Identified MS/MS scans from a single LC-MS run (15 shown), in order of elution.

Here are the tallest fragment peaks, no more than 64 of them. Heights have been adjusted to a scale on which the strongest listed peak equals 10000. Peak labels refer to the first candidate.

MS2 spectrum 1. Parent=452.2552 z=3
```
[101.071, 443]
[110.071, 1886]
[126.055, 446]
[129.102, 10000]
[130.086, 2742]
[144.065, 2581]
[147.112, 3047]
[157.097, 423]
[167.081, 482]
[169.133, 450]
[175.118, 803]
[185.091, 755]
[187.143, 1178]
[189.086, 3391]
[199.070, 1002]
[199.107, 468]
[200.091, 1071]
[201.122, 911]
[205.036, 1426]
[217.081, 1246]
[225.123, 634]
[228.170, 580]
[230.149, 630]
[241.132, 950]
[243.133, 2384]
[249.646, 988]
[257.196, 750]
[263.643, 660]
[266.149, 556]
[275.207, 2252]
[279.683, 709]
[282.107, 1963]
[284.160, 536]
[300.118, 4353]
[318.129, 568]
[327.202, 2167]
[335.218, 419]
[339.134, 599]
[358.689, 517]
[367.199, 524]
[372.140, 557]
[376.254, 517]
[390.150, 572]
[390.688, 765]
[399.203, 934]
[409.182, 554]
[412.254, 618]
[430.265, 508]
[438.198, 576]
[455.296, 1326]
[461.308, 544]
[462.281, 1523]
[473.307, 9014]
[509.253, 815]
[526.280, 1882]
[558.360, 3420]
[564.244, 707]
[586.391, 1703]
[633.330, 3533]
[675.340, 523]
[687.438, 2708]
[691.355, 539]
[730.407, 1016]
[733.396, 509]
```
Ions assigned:
147.112,y1
275.207,y2
461.308,y4
558.360,y5
279.683,y5++
730.407,y7
526.280,b4
263.643,b4++
399.203,b7++
129.102,y1-H2O
130.086,y1-NH3
257.196,y2-H2O
462.281,b4-CH4SO
509.253,b4-NH3
733.396,b7-CH4SO
390.688,b7-NH3++
266.149,internal-PSV-H2O
282.107,internal-DPS-H2O
284.160,internal-PSV
300.118,internal-DPS
409.182,internal-HVGD
412.254,internal-PSVK
110.071,imm. H
Peptide candidates: {"KM(ox)LHVGDPSVKK": "confident, 99%"}
Mass error: -0.1 ppm; Matched intensity: 45%; Bonds covered: 6 of 11; Taxon: Mus musculus
Further peaks fit a co-eluting peptide: NTTIPTKK (2+, m/z 451.77): y3 376.254, y4 473.307, y5 586.391, y6 687.438

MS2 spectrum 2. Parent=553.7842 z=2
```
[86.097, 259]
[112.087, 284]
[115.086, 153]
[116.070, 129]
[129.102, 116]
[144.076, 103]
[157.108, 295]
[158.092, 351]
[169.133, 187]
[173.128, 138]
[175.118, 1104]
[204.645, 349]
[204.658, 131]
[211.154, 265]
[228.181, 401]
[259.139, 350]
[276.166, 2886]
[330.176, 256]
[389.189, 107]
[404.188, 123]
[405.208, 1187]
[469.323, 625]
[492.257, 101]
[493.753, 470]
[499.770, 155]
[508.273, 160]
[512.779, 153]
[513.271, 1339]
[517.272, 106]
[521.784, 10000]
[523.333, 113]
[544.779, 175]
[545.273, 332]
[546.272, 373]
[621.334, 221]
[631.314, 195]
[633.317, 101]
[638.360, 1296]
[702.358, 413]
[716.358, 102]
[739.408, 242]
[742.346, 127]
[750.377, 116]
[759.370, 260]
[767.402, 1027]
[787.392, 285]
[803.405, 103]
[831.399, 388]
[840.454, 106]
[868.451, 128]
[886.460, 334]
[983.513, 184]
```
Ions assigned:
175.118,y1
276.166,y2
405.208,y3
633.317,y5
702.358,b6
831.399,b7
157.108,y1-H2O
158.092,y1-NH3
259.139,y2-NH3
716.358,y6-CH4SO
787.392,y7-CH4SO
886.460,y8-CH4SO
523.333,b5-CH4SO
638.360,b6-CH4SO
767.402,b7-CH4SO
868.451,b8-CH4SO
228.181,a2
803.405,a7
521.784,precursor-CH4SO++
544.779,precursor-H2O++
545.273,precursor-NH3++
86.097,imm. L/I
112.087,imm. R-NH3
Peptide candidates: {"RVAM(ox)IDETR": "confident, 99%"}
Mass error: -1.0 ppm; Matched intensity: 76%; Bonds covered: 4 of 8; Taxon: Mus musculus
Further peaks fit a co-eluting peptide: VTM(ox)QNLNDR (2+, m/z 553.77): y3 404.188, y4 517.272, y5 631.314, y6 759.370

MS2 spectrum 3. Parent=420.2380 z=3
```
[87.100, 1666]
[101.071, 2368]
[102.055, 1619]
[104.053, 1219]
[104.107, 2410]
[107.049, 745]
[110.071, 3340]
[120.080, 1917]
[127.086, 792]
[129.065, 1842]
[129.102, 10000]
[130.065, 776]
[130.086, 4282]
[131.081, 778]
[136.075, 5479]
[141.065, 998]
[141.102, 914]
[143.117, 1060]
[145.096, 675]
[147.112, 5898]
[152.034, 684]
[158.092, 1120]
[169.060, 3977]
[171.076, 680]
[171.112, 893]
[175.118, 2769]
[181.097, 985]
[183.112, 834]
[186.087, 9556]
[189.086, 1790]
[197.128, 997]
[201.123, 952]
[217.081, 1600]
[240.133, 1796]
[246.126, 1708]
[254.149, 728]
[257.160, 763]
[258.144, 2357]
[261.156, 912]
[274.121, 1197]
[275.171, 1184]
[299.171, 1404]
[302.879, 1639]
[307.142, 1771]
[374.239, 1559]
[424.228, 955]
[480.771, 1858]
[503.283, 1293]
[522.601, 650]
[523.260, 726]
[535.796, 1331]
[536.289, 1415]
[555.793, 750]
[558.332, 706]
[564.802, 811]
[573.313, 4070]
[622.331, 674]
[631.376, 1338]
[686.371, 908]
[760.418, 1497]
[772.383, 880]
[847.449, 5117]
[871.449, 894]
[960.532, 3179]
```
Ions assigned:
147.112,y1
275.171,y2
374.239,y3
503.283,y4
631.376,y5
760.418,y6
847.449,y7
424.228,y7++
960.532,y8
480.771,y8++
573.313,y10++
171.112,b2
299.171,b3
129.102,y1-H2O
130.086,y1-NH3
257.160,y2-H2O
258.144,y2-NH3
535.796,y9-H2O++
536.289,y9-NH3++
564.802,y10-NH3++
143.117,a2
101.071,imm. Q
102.055,imm. E
Peptide candidates: {"IGQLSEKEVQK": "confident, 99%"}
Mass error: -0.6 ppm; Matched intensity: 46%; Bonds covered: 10 of 10; Taxon: Mus musculus

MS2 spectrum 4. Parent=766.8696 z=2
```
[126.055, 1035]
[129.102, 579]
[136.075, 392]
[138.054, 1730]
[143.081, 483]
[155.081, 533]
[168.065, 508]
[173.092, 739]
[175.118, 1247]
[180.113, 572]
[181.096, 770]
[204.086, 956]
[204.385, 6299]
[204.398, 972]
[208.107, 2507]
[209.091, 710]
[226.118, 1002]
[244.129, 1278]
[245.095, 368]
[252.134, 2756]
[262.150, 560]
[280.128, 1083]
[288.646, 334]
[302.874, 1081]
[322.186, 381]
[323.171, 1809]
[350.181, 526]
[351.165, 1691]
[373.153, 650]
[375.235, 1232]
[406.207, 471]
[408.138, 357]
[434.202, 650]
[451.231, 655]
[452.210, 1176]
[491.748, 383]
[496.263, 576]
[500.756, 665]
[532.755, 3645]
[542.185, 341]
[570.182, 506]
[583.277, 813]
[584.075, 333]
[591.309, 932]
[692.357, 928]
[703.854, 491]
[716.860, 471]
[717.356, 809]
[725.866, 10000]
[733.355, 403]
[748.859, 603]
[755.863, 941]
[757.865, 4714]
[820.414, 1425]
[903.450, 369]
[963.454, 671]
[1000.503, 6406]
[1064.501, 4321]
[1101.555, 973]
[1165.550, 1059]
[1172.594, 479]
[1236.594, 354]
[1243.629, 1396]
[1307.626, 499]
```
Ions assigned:
175.118,y1
262.150,y2
375.235,y3
591.309,y5
692.357,y6
820.414,y7
1064.501,y9
532.755,y9++
1165.550,y10
583.277,y10++
1236.594,y11
1307.626,y12
226.118,b2
903.450,y8-CH4SO
1000.503,y9-CH4SO
500.756,y9-CH4SO++
1101.555,y10-CH4SO
1172.594,y11-CH4SO
1243.629,y12-CH4SO
208.107,b2-H2O
209.091,b2-NH3
280.128,b3-NH3
350.181,b4-H2O
351.165,b4-NH3
451.231,b5-H2O
452.210,b5-NH3
757.865,precursor-H2O++
244.129,internal-AAT
373.153,internal-PM(ox)Q
Peptide candidates: {"QPAATPM(ox)QTSELSR": "confident, 99%"}
Mass error: -3.5 ppm; Matched intensity: 52%; Bonds covered: 10 of 13; Taxon: Mus musculus

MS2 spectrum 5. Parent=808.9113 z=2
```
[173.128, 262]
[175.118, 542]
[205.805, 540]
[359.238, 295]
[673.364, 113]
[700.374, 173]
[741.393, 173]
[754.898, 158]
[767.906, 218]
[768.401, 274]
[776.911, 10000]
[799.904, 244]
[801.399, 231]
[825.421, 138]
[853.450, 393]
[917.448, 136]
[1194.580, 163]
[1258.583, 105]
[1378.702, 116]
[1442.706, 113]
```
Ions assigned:
175.118,y1
359.238,y3
673.364,y7
917.448,y9
700.374,b7
1258.583,b13
1442.706,b15
853.450,y9-CH4SO
1194.580,b13-CH4SO
1378.702,b15-CH4SO
173.128,a2
776.911,precursor-CH4SO++
799.904,precursor-H2O++
Peptide candidates: {"SIGTANRPM(ox)GAGEALR": "fairly confident, 90%"}
Mass error: -1.2 ppm; Matched intensity: 88%; Bonds covered: 4 of 15; Taxon: Mus musculus

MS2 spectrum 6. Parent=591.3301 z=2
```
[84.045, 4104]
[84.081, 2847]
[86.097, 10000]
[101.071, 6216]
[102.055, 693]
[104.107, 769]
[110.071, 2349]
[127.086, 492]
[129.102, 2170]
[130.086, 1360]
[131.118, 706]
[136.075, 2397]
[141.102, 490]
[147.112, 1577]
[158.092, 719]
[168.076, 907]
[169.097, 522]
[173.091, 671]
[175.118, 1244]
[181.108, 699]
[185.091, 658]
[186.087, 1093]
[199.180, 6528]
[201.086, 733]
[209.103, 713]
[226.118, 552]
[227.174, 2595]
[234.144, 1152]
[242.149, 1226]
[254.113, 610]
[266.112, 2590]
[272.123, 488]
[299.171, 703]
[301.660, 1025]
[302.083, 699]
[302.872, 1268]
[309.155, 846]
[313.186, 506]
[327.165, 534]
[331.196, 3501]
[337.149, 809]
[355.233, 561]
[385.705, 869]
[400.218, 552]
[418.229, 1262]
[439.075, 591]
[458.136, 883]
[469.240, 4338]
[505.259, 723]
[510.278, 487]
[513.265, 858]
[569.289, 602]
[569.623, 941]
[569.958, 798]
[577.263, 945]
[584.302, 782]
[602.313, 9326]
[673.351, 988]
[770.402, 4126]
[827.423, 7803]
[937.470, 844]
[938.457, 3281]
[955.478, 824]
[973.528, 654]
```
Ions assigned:
147.112,y1
234.144,y2
331.196,y3
418.229,y4
505.259,y5
602.313,y6
301.660,y6++
673.351,y7
770.402,y8
385.705,y8++
827.423,y9
955.478,y10
227.174,b2
355.233,b3
129.102,y1-H2O
130.086,y1-NH3
313.186,y3-H2O
400.218,y4-H2O
584.302,y6-H2O
937.470,y10-H2O
938.457,y10-NH3
469.240,y10-H2O++
199.180,a2
141.102,internal-PA-CO
158.092,internal-QG-CO
169.097,internal-PA
185.091,internal-PS
186.087,internal-QG
226.118,internal-GPA
242.149,internal-LQ
254.113,internal-PSS-H2O
272.123,internal-PSS
299.171,internal-LQG
84.045,imm. Q-NH3
84.081,imm. K-NH3
86.097,imm. L/I
101.071,imm. Q
Peptide candidates: {"LLQGPAPSSPSK": "confident, 99%"}
Mass error: +0.4 ppm; Matched intensity: 77%; Bonds covered: 10 of 11; Taxon: Mus musculus

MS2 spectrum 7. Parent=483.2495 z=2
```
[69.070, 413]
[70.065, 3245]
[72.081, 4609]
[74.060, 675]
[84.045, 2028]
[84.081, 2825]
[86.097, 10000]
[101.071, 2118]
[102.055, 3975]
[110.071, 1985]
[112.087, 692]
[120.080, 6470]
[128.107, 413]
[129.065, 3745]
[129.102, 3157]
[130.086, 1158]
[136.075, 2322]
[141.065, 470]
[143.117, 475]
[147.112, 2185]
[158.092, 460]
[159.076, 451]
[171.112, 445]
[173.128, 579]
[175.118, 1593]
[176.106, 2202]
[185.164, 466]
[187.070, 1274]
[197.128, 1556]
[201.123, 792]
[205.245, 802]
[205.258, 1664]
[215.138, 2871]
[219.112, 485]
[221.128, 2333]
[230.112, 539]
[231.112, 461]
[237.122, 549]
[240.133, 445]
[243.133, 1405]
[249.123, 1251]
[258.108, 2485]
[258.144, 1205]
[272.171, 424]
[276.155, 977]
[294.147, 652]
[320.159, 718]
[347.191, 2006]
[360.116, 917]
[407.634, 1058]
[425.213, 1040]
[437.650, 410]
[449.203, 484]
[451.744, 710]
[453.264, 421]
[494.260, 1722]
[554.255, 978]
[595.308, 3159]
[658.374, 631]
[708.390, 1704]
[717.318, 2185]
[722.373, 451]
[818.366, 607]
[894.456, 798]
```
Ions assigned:
147.112,y1
276.155,y2
347.191,y3
494.260,y4
595.308,y5
708.390,y6
894.456,y8
129.065,b2
258.108,b3
129.102,y1-H2O
130.086,y1-NH3
258.144,y2-H2O
101.071,a2
230.112,a3
320.159,internal-TFA
449.203,internal-TFAE
74.060,imm. T
84.045,imm. E-H2O
84.081,imm. K-NH3
86.097,imm. L/I
102.055,imm. E
120.080,imm. F
Peptide candidates: {"AGEITFAEK": "confident, 99%"}
Mass error: -2.2 ppm; Matched intensity: 53%; Bonds covered: 8 of 8; Taxon: Mus musculus

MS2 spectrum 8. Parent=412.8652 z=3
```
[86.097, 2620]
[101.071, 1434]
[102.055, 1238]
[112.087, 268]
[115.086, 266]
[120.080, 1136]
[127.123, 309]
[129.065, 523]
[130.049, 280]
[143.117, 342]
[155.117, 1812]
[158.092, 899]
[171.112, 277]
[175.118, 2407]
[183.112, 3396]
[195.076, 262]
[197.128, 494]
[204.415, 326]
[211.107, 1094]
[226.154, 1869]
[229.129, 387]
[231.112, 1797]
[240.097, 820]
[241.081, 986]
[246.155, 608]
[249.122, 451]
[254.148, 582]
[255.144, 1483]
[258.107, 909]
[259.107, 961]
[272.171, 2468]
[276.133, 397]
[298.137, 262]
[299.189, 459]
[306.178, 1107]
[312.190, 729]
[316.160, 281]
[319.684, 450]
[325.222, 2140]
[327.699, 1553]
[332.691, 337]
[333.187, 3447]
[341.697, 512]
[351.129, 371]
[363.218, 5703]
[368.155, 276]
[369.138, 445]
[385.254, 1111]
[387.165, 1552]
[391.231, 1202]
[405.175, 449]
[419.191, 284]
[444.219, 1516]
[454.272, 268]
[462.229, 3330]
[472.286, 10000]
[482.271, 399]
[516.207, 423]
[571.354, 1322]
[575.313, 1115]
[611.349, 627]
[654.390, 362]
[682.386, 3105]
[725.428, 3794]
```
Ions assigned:
175.118,y1
246.155,y2
333.187,y3
462.229,y4
575.313,y5
405.175,b3
158.092,y1-NH3
229.129,y2-NH3
316.160,y3-NH3
444.219,y4-H2O
259.107,b2-H2O
387.165,b3-H2O
516.207,b4-H2O
102.055,a1
249.122,a2
86.097,imm. L/I
101.071,imm. Q
112.087,imm. R-NH3
120.080,imm. F
Peptide candidates: {"EFQEQLESAR": "confident, 98%"}
Mass error: -3.6 ppm; Matched intensity: 30%; Bonds covered: 6 of 9; Taxon: Mus musculus

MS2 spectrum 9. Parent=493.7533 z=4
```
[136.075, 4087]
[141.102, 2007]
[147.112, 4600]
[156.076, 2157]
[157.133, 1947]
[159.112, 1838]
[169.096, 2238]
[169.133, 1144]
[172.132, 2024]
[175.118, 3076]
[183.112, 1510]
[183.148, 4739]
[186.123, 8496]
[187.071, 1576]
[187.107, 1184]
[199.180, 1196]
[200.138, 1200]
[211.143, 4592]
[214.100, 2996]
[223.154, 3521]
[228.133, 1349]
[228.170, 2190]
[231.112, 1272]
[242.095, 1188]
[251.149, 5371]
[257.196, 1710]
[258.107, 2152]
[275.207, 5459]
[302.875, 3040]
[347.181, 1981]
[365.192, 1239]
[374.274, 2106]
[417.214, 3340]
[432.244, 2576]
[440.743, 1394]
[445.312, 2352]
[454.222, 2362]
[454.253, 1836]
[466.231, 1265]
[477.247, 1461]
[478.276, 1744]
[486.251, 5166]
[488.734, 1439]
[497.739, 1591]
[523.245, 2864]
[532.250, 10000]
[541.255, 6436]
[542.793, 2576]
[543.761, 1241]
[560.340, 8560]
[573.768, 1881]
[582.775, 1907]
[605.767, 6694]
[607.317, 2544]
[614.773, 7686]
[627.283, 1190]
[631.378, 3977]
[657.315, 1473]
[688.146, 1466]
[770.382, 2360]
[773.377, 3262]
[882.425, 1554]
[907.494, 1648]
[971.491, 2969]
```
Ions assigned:
147.112,y1
275.207,y2
374.274,y3
445.312,y4
560.340,y5
631.378,y6
251.149,b2
365.192,b3
478.276,b4
607.317,b5
770.382,b6
454.222,b7++
497.739,b8++
541.255,b9++
614.773,b10++
257.196,y2-H2O
347.181,b3-H2O
488.734,b8-H2O++
532.250,b9-H2O++
605.767,b10-H2O++
223.154,a2
187.071,internal-AD
200.138,internal-LN-CO
228.133,internal-LN
228.170,internal-VK
258.107,internal-ADA
136.075,imm. Y
Peptide candidates: {"HLNLEYHSSM(ox)IADAVKK": "confident, 99%"}
Mass error: -2.2 ppm; Matched intensity: 52%; Bonds covered: 15 of 16; Taxon: Mus musculus

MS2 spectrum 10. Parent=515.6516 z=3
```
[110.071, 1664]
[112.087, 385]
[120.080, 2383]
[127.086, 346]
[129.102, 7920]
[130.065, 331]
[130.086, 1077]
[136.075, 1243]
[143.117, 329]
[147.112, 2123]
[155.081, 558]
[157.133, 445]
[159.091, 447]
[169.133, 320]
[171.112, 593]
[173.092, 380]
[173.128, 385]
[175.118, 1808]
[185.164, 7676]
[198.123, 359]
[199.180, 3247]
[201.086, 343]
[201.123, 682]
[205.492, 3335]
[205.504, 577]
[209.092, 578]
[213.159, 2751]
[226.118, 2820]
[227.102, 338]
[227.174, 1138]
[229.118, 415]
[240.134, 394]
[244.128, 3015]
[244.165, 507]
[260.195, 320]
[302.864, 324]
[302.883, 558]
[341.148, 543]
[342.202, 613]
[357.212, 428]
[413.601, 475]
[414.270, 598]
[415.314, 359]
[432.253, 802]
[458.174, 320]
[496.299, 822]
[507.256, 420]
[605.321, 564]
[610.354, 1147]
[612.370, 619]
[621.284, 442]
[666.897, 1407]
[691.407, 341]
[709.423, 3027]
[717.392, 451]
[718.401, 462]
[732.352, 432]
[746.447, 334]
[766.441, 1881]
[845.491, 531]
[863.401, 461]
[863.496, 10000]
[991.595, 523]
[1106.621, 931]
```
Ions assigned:
147.112,y1
260.195,y2
414.270,y4
612.370,y6
709.423,y7
766.441,y8
863.496,y9
432.253,y9++
991.595,y10
496.299,y10++
1106.621,y11
610.354,y12++
666.897,y13++
213.159,b2
129.102,y1-H2O
130.086,y1-NH3
691.407,y7-H2O
845.491,y9-H2O
185.164,a2
127.086,internal-PG-CO
155.081,internal-PG
199.180,internal-II-CO
201.123,internal-LD-CO
227.174,internal-II
229.118,internal-LD
244.128,internal-DK
342.202,internal-ILD
357.212,internal-LDK
507.256,internal-PGPPTG
Peptide candidates: {"VIILDKPGPPTGPIK": "confident, 99%"}
Mass error: -0.5 ppm; Matched intensity: 68%; Bonds covered: 11 of 14; Taxon: Mus musculus

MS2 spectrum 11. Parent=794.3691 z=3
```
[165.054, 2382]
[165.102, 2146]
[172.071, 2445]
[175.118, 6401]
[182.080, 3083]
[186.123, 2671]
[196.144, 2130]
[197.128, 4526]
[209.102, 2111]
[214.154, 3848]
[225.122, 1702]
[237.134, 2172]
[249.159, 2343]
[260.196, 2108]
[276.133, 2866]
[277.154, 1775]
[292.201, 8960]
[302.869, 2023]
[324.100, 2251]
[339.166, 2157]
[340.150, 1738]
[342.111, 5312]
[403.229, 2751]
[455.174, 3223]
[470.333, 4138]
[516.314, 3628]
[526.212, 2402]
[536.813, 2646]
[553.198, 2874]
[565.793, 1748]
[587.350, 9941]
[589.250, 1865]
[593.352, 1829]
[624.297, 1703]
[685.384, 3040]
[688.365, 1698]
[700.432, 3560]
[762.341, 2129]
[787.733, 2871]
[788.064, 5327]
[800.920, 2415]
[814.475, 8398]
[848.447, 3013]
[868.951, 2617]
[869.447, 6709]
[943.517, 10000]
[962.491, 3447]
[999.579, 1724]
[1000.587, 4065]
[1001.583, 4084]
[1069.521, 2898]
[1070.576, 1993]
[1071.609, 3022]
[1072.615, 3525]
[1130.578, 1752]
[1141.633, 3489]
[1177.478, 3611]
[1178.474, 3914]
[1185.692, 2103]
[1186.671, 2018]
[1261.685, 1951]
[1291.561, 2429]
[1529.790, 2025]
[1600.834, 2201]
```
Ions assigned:
182.080,y1
342.111,y2
685.384,b7
848.447,b8
962.491,b9
1261.685,b12
324.100,y2-H2O
1130.578,b11-H2O
565.793,b11-H2O++
Peptide candidates: {"STGKPTLYNVSLIM(ox)SDTGGTC(cam)Y": "fairly confident, 90%"}
Mass error: -3.0 ppm; Matched intensity: 12%; Bonds covered: 6 of 21; Taxon: Mus musculus

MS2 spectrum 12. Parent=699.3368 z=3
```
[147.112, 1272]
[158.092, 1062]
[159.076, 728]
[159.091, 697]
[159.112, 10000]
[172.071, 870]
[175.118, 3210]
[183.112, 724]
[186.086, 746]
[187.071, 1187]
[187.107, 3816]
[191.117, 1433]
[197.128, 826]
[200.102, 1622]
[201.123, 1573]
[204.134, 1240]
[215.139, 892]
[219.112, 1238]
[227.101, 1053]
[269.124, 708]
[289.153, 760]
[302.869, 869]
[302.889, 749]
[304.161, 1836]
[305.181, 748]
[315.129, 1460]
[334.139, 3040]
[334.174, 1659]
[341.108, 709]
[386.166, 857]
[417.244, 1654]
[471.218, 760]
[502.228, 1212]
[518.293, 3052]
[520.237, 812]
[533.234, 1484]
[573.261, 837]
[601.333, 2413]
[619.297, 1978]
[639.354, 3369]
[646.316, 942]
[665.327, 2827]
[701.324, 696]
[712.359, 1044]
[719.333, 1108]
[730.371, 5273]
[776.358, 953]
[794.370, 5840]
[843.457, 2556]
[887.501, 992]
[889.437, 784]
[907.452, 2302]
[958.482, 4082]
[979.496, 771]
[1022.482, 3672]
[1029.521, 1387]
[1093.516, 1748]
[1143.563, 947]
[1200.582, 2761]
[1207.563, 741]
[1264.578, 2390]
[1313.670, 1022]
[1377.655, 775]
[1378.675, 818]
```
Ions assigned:
175.118,y1
304.161,y2
417.244,y3
518.293,y4
665.327,y5
794.370,y6
907.452,y7
1022.482,y8
1093.516,y9
1207.563,y10
1264.578,y11
1377.655,y12
187.107,b2
334.174,b3
520.237,b5
719.333,b7
889.437,b9
158.092,y1-NH3
730.371,y6-CH4SO
776.358,y6-H2O
843.457,y7-CH4SO
958.482,y8-CH4SO
1029.521,y9-CH4SO
1143.563,y10-CH4SO
1200.582,y11-CH4SO
1313.670,y12-CH4SO
502.228,b5-H2O
573.261,b6-H2O
701.324,b7-H2O
159.112,a2
159.076,internal-AD-CO
172.071,internal-GN
186.086,internal-NA
187.071,internal-AD
191.117,internal-FA-CO
197.128,internal-TL-H2O
200.102,internal-AQ
215.139,internal-TL
219.112,internal-FA
315.129,internal-DAQ
334.139,internal-FAD
386.166,internal-ADAQ
Peptide candidates: {"SVFADAQLGNADIEM(ox)TLER": "confident, 99%"}
Mass error: -0.3 ppm; Matched intensity: 77%; Bonds covered: 15 of 18; Taxon: Mus musculus

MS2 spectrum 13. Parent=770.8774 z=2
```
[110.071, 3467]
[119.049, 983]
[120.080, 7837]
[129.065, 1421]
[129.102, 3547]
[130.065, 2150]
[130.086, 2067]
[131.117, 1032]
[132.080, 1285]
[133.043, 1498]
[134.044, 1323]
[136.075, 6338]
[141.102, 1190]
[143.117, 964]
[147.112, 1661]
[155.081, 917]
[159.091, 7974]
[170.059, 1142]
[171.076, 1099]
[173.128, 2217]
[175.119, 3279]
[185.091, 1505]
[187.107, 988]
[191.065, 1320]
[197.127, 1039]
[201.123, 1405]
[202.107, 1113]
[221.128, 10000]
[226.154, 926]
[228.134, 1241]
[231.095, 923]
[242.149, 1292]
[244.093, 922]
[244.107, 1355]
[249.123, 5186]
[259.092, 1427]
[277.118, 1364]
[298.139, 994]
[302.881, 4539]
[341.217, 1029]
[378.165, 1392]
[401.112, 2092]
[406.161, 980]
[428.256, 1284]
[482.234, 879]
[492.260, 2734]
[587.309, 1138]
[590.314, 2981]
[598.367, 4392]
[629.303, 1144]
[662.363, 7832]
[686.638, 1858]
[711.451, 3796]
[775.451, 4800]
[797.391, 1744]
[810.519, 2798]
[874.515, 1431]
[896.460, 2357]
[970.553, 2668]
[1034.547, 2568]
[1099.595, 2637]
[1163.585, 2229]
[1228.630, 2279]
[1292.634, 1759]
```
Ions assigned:
175.119,y1
492.260,y4
662.363,y6
775.451,y7
874.515,y8
1034.547,y9
1163.585,y10
1292.634,y11
249.123,b2
378.165,b3
598.367,y6-CH4SO
711.451,y7-CH4SO
810.519,y8-CH4SO
970.553,y9-CH4SO
1099.595,y10-CH4SO
1228.630,y11-CH4SO
221.128,a2
242.149,internal-GLA
406.161,internal-FEE
120.080,imm. F
133.043,imm. C(cam)
Peptide candidates: {"TFEEC(cam)VLGLAM(ox)VR": "confident, 99%"}
Mass error: -1.5 ppm; Matched intensity: 48%; Bonds covered: 8 of 12; Taxon: Mus musculus

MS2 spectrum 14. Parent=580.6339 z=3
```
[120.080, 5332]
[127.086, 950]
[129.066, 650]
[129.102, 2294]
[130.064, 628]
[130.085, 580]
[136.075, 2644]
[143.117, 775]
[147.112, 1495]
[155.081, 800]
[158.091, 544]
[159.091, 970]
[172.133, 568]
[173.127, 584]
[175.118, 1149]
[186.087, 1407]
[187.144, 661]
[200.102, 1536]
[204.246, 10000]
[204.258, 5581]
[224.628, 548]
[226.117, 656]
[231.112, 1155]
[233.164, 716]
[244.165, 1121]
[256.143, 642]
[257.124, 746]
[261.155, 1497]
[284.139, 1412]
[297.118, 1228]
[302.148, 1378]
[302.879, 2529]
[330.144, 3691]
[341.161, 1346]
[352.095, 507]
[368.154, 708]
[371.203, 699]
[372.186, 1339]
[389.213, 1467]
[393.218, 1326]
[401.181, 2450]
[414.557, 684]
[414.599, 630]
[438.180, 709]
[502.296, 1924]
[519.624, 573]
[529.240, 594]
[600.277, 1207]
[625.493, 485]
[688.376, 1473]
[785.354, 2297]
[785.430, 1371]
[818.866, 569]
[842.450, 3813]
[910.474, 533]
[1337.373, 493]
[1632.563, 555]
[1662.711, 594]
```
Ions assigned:
147.112,y1
261.155,y2
389.213,y3
502.296,y4
688.376,y5
785.430,y6
393.218,y6++
842.450,y7
330.144,b3
401.181,b4
529.240,b5
600.277,b6
785.354,b8
129.102,y1-H2O
130.085,y1-NH3
371.203,y3-H2O
372.186,y3-NH3
231.112,a2
302.148,a3
127.086,internal-GP-CO
155.081,internal-GP
158.091,internal-AN-CO
186.087,internal-AN
200.102,internal-AQ
256.143,internal-PW-CO
257.124,internal-ANA
284.139,internal-PW
341.161,internal-GPW
120.080,imm. F
159.091,imm. W
Peptide candidates: {"(pyro)-QFAAQANAIGPWIQNK": "confident, 99%"}
Mass error: +0.4 ppm; Matched intensity: 56%; Bonds covered: 12 of 15; Taxon: Mus musculus

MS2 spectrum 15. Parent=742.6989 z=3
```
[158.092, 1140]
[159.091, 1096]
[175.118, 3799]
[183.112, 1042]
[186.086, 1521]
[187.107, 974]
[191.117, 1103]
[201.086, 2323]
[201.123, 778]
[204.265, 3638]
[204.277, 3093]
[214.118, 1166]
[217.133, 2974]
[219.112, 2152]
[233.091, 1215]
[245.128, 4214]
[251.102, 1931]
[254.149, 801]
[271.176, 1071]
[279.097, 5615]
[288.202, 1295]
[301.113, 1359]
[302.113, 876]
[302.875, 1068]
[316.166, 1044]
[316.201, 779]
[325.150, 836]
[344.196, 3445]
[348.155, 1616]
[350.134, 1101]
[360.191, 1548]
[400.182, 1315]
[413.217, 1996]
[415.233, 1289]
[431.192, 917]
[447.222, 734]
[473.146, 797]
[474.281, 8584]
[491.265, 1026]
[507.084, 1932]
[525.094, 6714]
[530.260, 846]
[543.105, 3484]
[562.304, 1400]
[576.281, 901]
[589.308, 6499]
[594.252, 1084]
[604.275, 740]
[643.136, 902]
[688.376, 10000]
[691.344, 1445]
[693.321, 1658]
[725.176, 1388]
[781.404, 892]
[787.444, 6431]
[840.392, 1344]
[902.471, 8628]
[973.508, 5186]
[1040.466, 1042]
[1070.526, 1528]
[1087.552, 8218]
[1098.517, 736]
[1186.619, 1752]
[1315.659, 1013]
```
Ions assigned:
175.118,y1
288.202,y2
474.281,y3
589.308,y4
688.376,y5
787.444,y6
902.471,y7
973.508,y8
1087.552,y9
1186.619,y10
1315.659,y11
279.097,b2
350.134,b3
594.252,b5
693.321,b6
840.392,b7
1040.466,b9
158.092,y1-NH3
271.176,y2-NH3
1070.526,y9-NH3
251.102,a2
186.086,internal-NA
191.117,internal-FA-CO
201.086,internal-AE
214.118,internal-VN
217.133,internal-PF-CO
219.112,internal-FA
245.128,internal-PF
301.113,internal-NAD
302.113,internal-DW
316.166,internal-APF
344.196,internal-PFV
348.155,internal-FAE
400.182,internal-VNAD
415.233,internal-APFV
431.192,internal-DAPF
447.222,internal-VFAE
491.265,internal-PFVF
562.304,internal-PFVFA
691.344,internal-PFVFAE
159.091,imm. W
Peptide candidates: {"YDAPFVFAEVNADVVDWIR": "confident, 99%"}
Mass error: -2.0 ppm; Matched intensity: 75%; Bonds covered: 16 of 18; Taxon: Mus musculus

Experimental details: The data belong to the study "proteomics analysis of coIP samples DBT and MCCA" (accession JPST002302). The analysed material came from Mus musculus. The sample: genotype: wild type; treatment: anti-MCCA antibody pull-down. Digestion of the proteins employed trypsin. Fragmentation: HCD; instrument: Q Exactive.